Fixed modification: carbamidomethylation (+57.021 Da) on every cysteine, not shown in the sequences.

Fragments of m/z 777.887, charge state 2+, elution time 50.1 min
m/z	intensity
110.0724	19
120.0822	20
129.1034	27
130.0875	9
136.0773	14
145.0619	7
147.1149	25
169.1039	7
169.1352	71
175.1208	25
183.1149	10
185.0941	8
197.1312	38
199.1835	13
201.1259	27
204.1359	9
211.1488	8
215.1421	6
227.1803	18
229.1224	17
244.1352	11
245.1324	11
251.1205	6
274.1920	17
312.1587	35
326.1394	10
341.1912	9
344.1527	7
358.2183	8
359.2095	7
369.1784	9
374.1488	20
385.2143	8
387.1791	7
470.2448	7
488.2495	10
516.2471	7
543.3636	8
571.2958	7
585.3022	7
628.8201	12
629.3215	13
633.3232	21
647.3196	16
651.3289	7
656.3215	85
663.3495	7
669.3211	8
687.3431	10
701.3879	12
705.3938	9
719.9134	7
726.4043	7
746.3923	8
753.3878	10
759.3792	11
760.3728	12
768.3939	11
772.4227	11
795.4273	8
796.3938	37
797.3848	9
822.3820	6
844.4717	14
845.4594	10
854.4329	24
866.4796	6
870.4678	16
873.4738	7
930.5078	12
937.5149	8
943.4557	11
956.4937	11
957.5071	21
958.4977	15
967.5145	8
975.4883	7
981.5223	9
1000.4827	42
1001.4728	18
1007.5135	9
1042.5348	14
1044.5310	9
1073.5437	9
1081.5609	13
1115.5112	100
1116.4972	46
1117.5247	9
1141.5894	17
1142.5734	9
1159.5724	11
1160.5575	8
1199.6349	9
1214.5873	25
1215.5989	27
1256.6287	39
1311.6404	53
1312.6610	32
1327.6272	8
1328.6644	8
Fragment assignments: y1+ +R at 175.1208, y2+ +V at 274.1920, y5+ +TEE at 633.3232, y6+ +Y at 796.3938, y7+ +F at 943.4557, y8+ +G at 1000.4827, y9+ +D at 1115.5112, y10+ +V at 1214.5873, y11+ +P at 1311.6404, y11++ at 656.3215, b2+ +SG at 145.0619, b3+ +V at 244.1352, b4+ +P at 341.1912, b8+ at 759.3792, y11-H2O++ at 647.3196, int(PVD) at 312.1587, int(PVDG) at 369.1784, int(PVDGF) at 516.2471, F immonium at 120.0822, Y immonium at 136.0773, y10+ isotope at 1215.5989
Proposed sequence: SGVPVDGFYTEEVR
Match probability: 0.99
Modified residues: none
Molecular formula: C69H103N17O24
Theoretical neutral mass: 1553.7362 Da
Bonds covered: 10 of 13
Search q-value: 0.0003
Protein: Cancer-related nucleoside-triphosphatase (NTPCR, Q9BSD7)
Location: 29-42
Species: Homo sapiens
Observed mass: 1553.759 Da

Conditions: Organism of origin: Homo sapiens. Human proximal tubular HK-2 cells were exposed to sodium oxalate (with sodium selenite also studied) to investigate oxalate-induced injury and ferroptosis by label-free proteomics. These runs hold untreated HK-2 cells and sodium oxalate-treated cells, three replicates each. Conditions of this sample: strain: HK-2; material: cells; treatment: sodium oxalate. Proteolysis: trypsin. Acquisition: HCD on Q Exactive.